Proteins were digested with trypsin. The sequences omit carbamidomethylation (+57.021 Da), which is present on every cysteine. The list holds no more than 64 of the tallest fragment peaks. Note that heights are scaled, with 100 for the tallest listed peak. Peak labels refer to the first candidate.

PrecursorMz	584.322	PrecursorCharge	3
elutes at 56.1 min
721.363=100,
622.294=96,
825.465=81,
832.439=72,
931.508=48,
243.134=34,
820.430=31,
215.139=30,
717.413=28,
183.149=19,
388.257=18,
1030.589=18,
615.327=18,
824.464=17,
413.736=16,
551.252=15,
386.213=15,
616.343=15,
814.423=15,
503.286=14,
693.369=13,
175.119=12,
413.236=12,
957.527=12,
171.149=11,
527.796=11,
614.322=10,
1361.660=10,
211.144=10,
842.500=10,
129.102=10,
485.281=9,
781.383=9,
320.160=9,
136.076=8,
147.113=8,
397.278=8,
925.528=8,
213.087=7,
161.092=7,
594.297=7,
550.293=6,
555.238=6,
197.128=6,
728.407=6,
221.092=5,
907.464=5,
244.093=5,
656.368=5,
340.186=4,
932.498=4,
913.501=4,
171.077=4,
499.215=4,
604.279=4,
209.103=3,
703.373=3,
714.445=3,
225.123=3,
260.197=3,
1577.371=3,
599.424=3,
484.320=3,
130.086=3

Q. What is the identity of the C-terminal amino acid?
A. The residue is lysine (K).

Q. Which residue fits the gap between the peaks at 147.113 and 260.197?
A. Delta = 113.084; match: leucine or isoleucine (L/I) (residue mass 113.084).

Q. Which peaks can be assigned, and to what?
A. y(1) = 147.11; y(2) = 260.20; y(4) = 388.26; y(5) = 503.29; y(7) = 717.41; y(8) = 832.44; y(9) = 931.51; b(2) = 209.10; b(6) = 551.25; b(7) = 622.29; b(8) = 721.36; b(9) = 820.43; y(1)-18 = 129.10; y(1)-17 = 130.09; y(8)-18 = 814.42; y(9)-18 = 913.50; b(7)-18 = 604.28; a(7) = 594.30; a(8) = 693.37; internal TL-18 = 197.13; internal TL = 215.14; internal EGG = 244.09; internal VVVD = 413.24

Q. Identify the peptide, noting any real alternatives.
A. {"HAVEGGAVVVDTLDGALK": "90%"}

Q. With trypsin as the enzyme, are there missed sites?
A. None.

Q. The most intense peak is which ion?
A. m/z 721.363 corresponds to b(8), i.e. the first 8 residues (HAVEGGAV), charge 1+.

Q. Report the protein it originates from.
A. Uncharacterized protein (SMACR_03421, A0A8S8ZJ36), residues 309 to 326.

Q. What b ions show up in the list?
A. b2, b6, b7, b8 and b9.